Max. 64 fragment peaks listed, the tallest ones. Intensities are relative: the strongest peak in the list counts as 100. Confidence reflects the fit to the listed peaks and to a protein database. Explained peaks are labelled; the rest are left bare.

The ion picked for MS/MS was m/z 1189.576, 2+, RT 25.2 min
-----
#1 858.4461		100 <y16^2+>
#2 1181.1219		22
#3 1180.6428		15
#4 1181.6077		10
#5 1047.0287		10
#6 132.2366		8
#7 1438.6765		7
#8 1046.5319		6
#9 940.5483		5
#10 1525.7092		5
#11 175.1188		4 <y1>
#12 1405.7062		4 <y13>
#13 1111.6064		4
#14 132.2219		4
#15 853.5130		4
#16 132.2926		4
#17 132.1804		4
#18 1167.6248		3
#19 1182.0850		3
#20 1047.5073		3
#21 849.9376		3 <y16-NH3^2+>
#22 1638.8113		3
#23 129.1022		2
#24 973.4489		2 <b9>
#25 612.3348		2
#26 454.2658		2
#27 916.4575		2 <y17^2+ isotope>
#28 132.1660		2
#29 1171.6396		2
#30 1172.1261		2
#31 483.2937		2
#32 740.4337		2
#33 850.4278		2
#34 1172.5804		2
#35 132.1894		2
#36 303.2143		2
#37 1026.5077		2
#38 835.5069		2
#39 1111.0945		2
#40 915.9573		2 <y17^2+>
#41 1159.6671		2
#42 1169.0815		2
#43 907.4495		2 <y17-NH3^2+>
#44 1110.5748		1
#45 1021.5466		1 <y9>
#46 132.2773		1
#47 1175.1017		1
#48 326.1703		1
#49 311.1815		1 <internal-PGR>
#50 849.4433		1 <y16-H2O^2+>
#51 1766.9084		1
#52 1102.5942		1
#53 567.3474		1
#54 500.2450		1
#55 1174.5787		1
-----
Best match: IMSSEDPGRPASEIAAQVNYSR - about even, 60%
Neutral mass: 2377.137 Da

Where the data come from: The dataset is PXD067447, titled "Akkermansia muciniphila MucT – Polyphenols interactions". Origin (species): Akkermansia muciniphila ATCC BAA-835. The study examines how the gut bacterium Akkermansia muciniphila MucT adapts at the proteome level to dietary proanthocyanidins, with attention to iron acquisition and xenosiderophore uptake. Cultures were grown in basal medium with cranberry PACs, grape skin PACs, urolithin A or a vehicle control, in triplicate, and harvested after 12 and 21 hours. Sample details: strain: MucT (ATCC BAA-835); material: cells; medium: basal medium; treatment: vehicle control; time: 21 h. Proteolytic enzyme: trypsin. The peptide ions were fragmented by HCD; the mass spectrometer was Orbitrap Exploris 480.